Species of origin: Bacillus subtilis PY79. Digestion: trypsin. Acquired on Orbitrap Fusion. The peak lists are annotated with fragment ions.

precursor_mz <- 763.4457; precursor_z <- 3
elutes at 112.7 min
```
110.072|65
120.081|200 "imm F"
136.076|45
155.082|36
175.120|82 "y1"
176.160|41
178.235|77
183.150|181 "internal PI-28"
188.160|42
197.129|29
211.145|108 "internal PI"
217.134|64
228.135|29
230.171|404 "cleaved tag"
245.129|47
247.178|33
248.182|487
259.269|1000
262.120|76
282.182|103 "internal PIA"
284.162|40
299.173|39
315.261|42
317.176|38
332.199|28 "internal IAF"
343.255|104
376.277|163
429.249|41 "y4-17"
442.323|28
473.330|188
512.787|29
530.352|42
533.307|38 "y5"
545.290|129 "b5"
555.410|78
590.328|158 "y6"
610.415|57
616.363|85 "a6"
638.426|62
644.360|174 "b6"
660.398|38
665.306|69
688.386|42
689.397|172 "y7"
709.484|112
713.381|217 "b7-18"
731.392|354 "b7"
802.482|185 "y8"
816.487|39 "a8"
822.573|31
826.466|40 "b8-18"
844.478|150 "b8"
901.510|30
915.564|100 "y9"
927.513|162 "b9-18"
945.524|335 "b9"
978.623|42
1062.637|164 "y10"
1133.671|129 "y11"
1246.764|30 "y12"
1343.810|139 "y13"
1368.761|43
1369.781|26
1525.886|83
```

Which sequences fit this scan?
(+229.16)-GSGGGVSITPIAFLIVGSTGIR
Confidence: 0.99
Other candidates: none

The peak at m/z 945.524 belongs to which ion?
mz=945.524; ion=b9; description=the first 9 residues (GSGGGVSIT), charge 1+

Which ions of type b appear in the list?
b5, b6, b7, b8 and b9.